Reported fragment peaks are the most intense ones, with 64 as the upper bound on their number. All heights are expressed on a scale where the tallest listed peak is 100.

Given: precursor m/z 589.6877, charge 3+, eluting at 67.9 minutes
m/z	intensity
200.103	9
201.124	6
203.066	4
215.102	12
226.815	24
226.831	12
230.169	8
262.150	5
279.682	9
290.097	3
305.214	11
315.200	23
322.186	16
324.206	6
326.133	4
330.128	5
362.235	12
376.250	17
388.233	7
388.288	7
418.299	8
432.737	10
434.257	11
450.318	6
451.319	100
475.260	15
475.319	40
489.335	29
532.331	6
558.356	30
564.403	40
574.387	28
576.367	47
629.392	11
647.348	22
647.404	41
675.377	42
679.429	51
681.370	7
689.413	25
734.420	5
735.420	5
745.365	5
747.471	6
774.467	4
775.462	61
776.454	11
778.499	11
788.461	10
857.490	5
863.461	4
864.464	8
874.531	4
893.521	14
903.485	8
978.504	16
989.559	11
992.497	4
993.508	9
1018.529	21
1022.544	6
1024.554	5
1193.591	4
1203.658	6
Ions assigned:
451.319 y1 +K(+304.21)
564.403 y2 +I
679.429 y3 +D
778.499 y4 +V
893.521 y5 +D
376.250 b1 +(+304.21)-A
489.335 b2 +I
576.367 b3 +S
647.404 b4 +A
775.462 b5 +Q
874.531 b6 +V
989.559 b7 +D
1203.658 b9 +VD
558.356 b3-18
629.392 b4-18
747.471 a5
200.103 internal-AQ
201.124 internal-IS
215.102 internal-VD
330.128 internal-DVD
305.214 intact tag
Sequences that fit:
* (+304.21)-AISAQVDVDIK(+304.21) (0.99)
PTMs: a TMTpro tag on the N-terminus and a TMTpro tag on K11; Matched intensity: 52%; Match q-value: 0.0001; Protein: Type 2 DNA topoisomerase 6 subunit B (top6B, Q6MJB6); Protein positions: 141-151; Taxon: Bdellovibrio bacteriovorus; Measured neutral mass: 1766.041 Da; Order taken from the database: none
Looks chimeric with: (+304.21)-GLVDSSDLSLNVSR (3+, m/z 589.32): y2 262.150, y4 475.260, b2 475.319, b3 574.387, y6 675.377, b4 689.413, y7 788.461, y8 903.485, b7 978.504

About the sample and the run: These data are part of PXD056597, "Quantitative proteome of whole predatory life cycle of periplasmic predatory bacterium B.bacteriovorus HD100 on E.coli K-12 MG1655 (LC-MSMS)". This sample is of Bdellovibrio bacteriovorus HD100 origin. Sample conditions: strain: HD100 and K-12 MG1655; material: cell pellet; genotype: wild type; medium: Ca/HEPES buffer. The enzyme used for digestion was trypsin. The peptides were measured on Orbitrap Fusion Lumos.